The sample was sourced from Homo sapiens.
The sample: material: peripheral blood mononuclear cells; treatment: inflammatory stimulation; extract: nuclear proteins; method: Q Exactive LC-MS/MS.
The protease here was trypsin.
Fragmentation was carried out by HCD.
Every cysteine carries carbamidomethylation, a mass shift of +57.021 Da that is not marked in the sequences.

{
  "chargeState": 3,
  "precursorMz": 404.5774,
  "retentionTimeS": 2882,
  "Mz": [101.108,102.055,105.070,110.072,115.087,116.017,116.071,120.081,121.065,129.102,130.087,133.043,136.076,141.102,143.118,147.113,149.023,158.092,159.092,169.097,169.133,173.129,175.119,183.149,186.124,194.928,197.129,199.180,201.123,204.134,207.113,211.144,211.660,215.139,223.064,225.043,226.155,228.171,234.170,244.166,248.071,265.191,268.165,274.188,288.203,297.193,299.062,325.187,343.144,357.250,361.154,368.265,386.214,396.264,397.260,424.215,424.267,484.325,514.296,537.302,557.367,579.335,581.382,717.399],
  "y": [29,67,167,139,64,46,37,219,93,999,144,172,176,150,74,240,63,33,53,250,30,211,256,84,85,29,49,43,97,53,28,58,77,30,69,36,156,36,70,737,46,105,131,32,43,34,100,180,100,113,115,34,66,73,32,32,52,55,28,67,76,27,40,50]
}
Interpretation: VKPAVCSLLPK
Reliability: 99%
Lower-ranked matches: none
Modifications: only the fixed ones | Precursor mass error: -0.3 ppm | Share of listed intensity explained: 47% | From protein: Kelch-like protein 36 (KLHL36, Q8N4N3) | Protein positions: 249-259 | Protein's organism: Homo sapiens | Measured neutral mass: 1210.710 Da
Ion assignments: [(101.108, "imm(K)"), (129.102, "y(1)-H2O"), (130.087, "y(1)-NH3"), (133.043, "imm(C(cam))"), (147.113, "y(1)"), (211.144, "b(2)-NH3"), (226.155, "y(2)-H2O"), (228.171, "b(2)"), (244.166, "y(2)"), (268.165, "int PAV"), (297.193, "int KPA"), (343.144, "int CSL-H2O"), (357.250, "y(3)"), (361.154, "int CSL"), (368.265, "a(4)"), (396.264, "b(4)"), (557.367, "y(5)"), (717.399, "y(6)")]